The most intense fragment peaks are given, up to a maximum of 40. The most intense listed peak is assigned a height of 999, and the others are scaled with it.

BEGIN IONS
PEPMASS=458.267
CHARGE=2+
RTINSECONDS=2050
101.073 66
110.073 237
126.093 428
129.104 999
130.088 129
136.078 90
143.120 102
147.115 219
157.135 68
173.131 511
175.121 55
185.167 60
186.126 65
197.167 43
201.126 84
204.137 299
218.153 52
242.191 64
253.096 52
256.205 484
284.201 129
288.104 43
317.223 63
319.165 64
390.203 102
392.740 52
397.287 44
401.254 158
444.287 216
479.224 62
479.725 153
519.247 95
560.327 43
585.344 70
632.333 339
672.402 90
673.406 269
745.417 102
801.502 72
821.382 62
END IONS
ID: VALIEENK
Conf.: confident
Formula: C40H70N10O14; Calculated mass: 914.5073 Da; Matched intensity: 43%; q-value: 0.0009; From protein: NAD(P)/FAD-dependent oxidoreductase (KIJ07_07205, A0ABS7V470); Location: 29-36; Observed mass: 914.519 Da; Residues the ladder does not order: V1-A2, E6-N7
Labelled peaks: 147.12 = y1 +K, 390.20 = y3 +EN, 519.25 = y4 +E, 632.33 = y5 +I, 745.42 = y6 +L, 284.20 = b3 +VAL, 397.29 = b4 +I, 129.10 = y1-H2O, 130.09 = y1-NH3, 143.12 = a2, 256.21 = a3

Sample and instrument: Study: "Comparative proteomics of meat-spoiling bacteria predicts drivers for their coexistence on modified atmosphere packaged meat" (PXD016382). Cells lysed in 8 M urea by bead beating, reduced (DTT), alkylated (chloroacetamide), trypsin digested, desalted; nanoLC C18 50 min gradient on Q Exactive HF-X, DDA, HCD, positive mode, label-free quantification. The sample: material: bacterial cells; medium: meat simulation medium; time: exponential growth phase. The proteins underwent trypsin digestion. The instrument in this experiment was Q Exactive HF-X; ions were fragmented by HCD.